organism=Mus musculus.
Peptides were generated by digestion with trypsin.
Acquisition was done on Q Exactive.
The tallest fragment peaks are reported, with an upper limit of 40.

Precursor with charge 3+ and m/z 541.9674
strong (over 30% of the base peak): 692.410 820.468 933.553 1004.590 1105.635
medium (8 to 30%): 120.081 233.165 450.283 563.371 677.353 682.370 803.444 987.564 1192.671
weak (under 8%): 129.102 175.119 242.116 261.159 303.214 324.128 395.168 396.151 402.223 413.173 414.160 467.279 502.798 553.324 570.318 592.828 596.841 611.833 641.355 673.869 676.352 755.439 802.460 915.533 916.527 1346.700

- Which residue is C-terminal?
  It is arginine (R).

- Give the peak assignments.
  175.119 → y1 +R
303.214 → y2 +K
450.283 → y3 +F
563.371 → y4 +L
692.410 → y5 +E
820.468 → y6 +Q
933.553 → y7 +I
467.279 → y7++
1004.590 → y8 +A
502.798 → y8++
1105.635 → y9 +T
553.324 → y9++
1192.671 → y10 +S
596.841 → y10++
682.370 → y12++ +GN
261.159 → b2 +FI
802.460 → y6-H2O
803.444 → y6-NH3
402.223 → y6-NH3++
915.533 → y7-H2O
916.527 → y7-NH3
987.564 → y8-NH3
1346.700 → y12-NH3
233.165 → a2
120.081 → immonium F

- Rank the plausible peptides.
  #1 FIGNSTAIQELFKR [99%]

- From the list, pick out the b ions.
  b2.